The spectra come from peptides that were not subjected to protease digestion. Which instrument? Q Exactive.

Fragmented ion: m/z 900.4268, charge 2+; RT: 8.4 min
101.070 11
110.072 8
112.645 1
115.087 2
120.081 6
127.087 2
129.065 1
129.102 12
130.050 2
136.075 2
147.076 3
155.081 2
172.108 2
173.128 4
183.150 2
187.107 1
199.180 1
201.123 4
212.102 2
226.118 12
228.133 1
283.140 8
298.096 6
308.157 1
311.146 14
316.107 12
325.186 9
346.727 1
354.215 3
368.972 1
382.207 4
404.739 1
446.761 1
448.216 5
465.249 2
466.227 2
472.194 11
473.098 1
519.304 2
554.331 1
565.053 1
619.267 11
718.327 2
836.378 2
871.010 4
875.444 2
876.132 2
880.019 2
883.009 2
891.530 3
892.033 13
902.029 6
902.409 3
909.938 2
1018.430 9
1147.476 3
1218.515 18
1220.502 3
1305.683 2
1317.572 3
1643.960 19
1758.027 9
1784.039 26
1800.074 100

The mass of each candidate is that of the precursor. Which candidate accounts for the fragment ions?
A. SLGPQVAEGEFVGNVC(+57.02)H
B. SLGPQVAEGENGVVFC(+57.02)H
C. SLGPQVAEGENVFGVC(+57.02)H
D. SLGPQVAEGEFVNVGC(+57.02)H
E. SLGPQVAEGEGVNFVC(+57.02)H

C, sequence SLGPQVAEGENVFGVC(+57.02)H. How many b and y ions does each candidate match? 6 for A, 7 for B, 9 for C, 7 for D and 6 for E.

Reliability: near certain, 99%
Annotated peaks: 316.107 [y2]; 472.194 [y4]; 619.267 [y5]; 718.327 [y6]; 1018.430 [y9]; 1147.476 [y10]; 1218.515 [y11]; 1317.572 [y12]; 201.123 [b2]; 298.096 [y2-H2O]; 465.249 [b5-H2O]; 466.227 [b5-NH3]; 173.128 [a2]; 283.140 [GPQ internal]; 325.186 [PQV internal]; 382.207 [GPQV internal]; 101.070 [Imm-Q]; 110.072 [Imm-H]; 120.081 [Imm-F]